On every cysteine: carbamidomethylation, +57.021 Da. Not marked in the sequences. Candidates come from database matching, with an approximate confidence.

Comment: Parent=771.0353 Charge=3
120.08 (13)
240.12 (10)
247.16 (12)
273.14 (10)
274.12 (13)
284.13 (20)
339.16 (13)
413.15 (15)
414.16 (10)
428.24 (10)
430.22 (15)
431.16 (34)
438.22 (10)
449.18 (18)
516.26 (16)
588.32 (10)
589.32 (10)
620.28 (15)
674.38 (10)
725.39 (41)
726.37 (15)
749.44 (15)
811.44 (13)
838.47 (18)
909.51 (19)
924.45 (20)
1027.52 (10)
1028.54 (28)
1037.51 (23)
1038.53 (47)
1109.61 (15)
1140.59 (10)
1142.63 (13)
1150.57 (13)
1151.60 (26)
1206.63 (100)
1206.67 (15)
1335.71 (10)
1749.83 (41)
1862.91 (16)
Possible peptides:
1) ETAM[Oxidation]INWDQPAEAIHNWIR [strong]
PTMs: oxidation on M4
Calculated mass: 2310.0852 Da
Annotated peaks:
m/z 588.32: y4
m/z 725.39: y5
m/z 838.47: y6
m/z 909.51: y7
m/z 1038.53: y8
m/z 1206.63: y10
m/z 1749.83: y14
m/z 1862.91: y15
m/z 449.18: b4
m/z 431.16: b4-18

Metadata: The protease here was trypsin.